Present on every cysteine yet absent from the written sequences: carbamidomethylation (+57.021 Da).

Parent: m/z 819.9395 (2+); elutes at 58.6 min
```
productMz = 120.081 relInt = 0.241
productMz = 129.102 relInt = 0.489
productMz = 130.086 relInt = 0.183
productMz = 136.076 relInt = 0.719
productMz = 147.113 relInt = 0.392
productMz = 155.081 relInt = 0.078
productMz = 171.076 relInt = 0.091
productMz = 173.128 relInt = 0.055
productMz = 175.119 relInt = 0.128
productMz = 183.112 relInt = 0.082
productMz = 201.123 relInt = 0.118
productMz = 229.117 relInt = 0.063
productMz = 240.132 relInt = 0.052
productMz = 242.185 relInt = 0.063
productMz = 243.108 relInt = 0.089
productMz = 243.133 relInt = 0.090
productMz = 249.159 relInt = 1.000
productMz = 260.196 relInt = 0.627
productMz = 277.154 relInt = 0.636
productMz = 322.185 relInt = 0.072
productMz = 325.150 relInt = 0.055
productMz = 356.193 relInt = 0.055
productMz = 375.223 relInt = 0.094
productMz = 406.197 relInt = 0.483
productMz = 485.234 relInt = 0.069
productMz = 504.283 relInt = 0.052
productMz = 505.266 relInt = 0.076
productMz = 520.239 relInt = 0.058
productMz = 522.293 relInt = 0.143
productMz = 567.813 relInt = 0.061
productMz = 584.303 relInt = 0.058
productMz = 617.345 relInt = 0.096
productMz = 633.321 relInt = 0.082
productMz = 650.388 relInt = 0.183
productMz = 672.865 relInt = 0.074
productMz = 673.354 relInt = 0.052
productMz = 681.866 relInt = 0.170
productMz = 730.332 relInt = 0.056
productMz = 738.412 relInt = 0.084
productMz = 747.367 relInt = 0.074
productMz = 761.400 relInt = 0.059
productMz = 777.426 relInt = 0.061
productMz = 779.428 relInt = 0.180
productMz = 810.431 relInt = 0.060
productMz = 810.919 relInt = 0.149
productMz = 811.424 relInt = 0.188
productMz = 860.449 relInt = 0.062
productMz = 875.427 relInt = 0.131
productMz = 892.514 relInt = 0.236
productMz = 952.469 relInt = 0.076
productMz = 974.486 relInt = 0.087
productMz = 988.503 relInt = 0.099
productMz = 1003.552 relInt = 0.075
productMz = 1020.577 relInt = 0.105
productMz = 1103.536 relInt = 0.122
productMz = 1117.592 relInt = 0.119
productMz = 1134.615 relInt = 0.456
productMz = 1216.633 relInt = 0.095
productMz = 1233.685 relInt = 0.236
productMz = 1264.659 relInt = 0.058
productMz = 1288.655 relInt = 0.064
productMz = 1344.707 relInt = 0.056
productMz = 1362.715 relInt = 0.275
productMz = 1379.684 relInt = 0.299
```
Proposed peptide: YLEVNQLEKFDIK, probability 0.99
Calculated mass: 1637.8665 Da
Error: -1.2 ppm
Explained intensity: 83%
Taxon: Homo sapiens
Cleavage: one end was not made by the enzyme
Peak identities: [(120.081, "imm(F)"), (129.102, "y(1)-H2O+"), (130.086, "y(1)-NH3+"), (136.076, "imm(Y)"), (147.113, "y(1)+"), (201.123, "int(EV-CO)"), (229.117, "int(EV)"), (242.185, "y(2)-H2O+"), (243.108, "int(NQ)"), (243.133, "int(LE)"), (249.159, "a(2)+"), (260.196, "y(2)+"), (277.154, "b(2)+"), (356.193, "int(NQL)"), (375.223, "y(3)+"), (406.197, "b(3)+"), (485.234, "int(NQLE)"), (504.283, "y(4)-H2O+"), (505.266, "b(4)+"), (520.239, "int(EKFD)"), (522.293, "y(4)+"), (567.813, "y(9)++"), (617.345, "y(10)++"), (650.388, "y(5)+"), (672.865, "y(11)-H2O++"), (673.354, "y(11)-NH3++"), (681.866, "y(11)++"), (738.412, "y(12)++"), (747.367, "b(6)+"), (779.428, "y(6)+"), (811.424, "prec-NH3++"), (860.449, "b(7)+"), (892.514, "y(7)+"), (1003.552, "y(8)-NH3+"), (1020.577, "y(8)+"), (1117.592, "b(9)+"), (1134.615, "y(9)+"), (1233.685, "y(10)+"), (1264.659, "b(10)+"), (1344.707, "y(11)-H2O+"), (1362.715, "y(11)+"), (1379.684, "b(11)+")]

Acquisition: The material is from Homo sapiens. Conditions of this sample: material: healthy skin; clinical group: healthy volunteer. The peptides come from proteins digested with trypsin. MS/MS on Q Exactive, fragmentation by HCD.